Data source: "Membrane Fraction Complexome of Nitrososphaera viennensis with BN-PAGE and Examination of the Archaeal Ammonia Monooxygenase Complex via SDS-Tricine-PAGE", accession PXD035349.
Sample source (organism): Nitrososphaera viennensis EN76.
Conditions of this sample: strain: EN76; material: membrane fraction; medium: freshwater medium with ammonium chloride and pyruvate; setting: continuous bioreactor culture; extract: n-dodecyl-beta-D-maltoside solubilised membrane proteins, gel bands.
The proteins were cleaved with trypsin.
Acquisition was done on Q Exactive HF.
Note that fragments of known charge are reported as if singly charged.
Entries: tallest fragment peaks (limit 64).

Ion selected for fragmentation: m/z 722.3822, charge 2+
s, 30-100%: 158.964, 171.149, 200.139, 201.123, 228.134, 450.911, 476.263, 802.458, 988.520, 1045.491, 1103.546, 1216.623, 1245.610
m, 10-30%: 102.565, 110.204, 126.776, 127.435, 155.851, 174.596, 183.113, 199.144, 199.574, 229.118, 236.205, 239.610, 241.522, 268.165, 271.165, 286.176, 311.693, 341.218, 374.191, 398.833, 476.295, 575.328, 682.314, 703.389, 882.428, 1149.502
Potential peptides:
- NLLDADVQVPGFR, 99%
Error: -1.3 ppm | Protein match: Protein translocase subunit SecY (secY, A0A060HJD1) | Order taken from the database: N1-L2, A5-D6, P10-R13
Interpreted peaks: y4 = 476.26 | y5 = 575.33 | y6 = 703.39 | y7 = 802.46 | y9 = 988.52 | y10 = 1103.55 | y11 = 1216.62 | b2 = 228.13 | b3 = 341.22 | a2 = 200.14 | int LD-CO = 201.12 | int LD = 229.12